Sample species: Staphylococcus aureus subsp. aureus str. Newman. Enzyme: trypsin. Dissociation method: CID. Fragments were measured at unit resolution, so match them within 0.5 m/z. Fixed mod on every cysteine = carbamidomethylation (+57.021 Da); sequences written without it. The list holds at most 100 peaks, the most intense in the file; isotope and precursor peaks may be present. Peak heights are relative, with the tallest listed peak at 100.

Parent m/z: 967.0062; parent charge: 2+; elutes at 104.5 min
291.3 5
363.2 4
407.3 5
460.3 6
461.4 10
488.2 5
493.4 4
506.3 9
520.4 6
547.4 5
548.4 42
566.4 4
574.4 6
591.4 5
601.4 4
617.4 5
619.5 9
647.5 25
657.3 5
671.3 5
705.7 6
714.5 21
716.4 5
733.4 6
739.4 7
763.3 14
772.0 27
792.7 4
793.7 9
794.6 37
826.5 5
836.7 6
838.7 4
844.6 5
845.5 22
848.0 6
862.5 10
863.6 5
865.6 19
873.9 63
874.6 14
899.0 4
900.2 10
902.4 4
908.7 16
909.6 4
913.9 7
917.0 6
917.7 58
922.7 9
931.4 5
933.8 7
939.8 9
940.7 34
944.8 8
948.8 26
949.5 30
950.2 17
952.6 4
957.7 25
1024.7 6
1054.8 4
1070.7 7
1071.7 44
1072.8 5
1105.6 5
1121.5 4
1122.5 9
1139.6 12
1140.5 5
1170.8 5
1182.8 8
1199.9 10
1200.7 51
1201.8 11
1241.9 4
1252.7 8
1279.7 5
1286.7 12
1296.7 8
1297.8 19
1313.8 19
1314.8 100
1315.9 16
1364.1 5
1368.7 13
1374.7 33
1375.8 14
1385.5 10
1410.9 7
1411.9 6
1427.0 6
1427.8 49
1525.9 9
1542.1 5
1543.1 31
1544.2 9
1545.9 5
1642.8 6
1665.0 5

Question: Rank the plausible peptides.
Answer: VSGFDLNENYFVSGLK[Label:13C(6)15N(2)]K[Label:13C(6)15N(2)]
P(correct): 0.99
Other candidates: none found

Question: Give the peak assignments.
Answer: 1314.8 y11, 873.9 y15(2+), 917.7 y16(2+), 1200.7 y10, 1427.8 y12, 1071.7 y9, 548.4 y5, 794.6 y7, 1543.1 y13, 772.0 y13(2+), 647.5 y6, 957.7 y8, 845.5 b8-17, 714.5 y12(2+), 1297.8 y11-17, 1315.9 y11 iso1, 908.7 y16-18(2+), 1368.7 b12-17, 1139.6 b10, 1286.7 b11, 1201.8 y10 iso1, 461.4 y4, 862.5 b8, 1525.9 y13-17, 619.5 b6, 1544.2 y13 iso1, 1122.5 b10-17, 506.3 b5, 1182.8 y10-18, 1296.7 y11-18, 1410.9 y12-17, 1642.8 b15, 1411.9 y12-17 iso1, 733.4 b7, 844.6 b8-18, 1140.5 b10 iso1, 488.2 b5-18, 716.4 b7-17, 1072.8 y9 iso1, 291.3 y2, 591.4 a6, 863.6 b8 iso1, 363.2 a4, 1121.5 b10-18, 601.4 b6-18

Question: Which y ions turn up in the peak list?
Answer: y2, y4, y5, y6, y7, y8, y9, y10, y11, y12, y13, y15 and y16.

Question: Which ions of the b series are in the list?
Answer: b5, b6, b7, b8, b10, b11 and b15.

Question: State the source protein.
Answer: Phosphoribosylamine--glycine ligase (purD, P65895), residues 344 to 360.